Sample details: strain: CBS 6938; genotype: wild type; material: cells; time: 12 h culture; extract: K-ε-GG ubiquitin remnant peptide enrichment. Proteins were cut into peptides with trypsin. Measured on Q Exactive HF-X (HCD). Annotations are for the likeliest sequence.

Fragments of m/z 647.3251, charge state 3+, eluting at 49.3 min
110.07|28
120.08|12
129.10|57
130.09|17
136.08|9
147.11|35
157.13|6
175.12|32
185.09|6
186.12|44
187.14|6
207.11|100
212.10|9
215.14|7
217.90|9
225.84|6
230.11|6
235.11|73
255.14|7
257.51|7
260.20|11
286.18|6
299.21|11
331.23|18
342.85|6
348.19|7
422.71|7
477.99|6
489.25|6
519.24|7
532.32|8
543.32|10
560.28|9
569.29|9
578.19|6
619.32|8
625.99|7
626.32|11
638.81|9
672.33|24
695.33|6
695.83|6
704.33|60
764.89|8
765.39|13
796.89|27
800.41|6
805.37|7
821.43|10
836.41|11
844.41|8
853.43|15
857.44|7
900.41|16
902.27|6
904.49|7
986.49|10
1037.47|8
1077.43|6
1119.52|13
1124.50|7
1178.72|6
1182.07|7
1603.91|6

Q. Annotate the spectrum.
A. a2 207.11, b2 235.11, y13++ 704.33, y1-H2O 129.10, int(GK) 186.12, y1 147.11, imm(H) 110.07, y15++ 796.89, y13-CH4SO++ 672.33, y3 331.23, y1-NH3 130.09, y8 900.41, y16++ 853.43, y15-CH4SO++ iso1 765.39, imm(F) 120.08, int(IGK) 299.21, y8-CH4SO 836.41, precursor-CH4SO+++ iso1 626.32, y2 260.20, y16-CH4SO++ 821.43, y16+++ 569.29, imm(Y) 136.08, y15-CH4SO++ 764.89, y9 1037.47, b3 348.19, b15++ 805.37, precursor-CH4SO+++ 625.99, y10 1124.50, y9++ 519.24, int(PS) 185.09, y13-H2O++ iso1 695.83, y13-H2O++ 695.33

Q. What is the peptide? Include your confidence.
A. SFIGKPSVSHGSM[Oxidation]YDALK (0.99)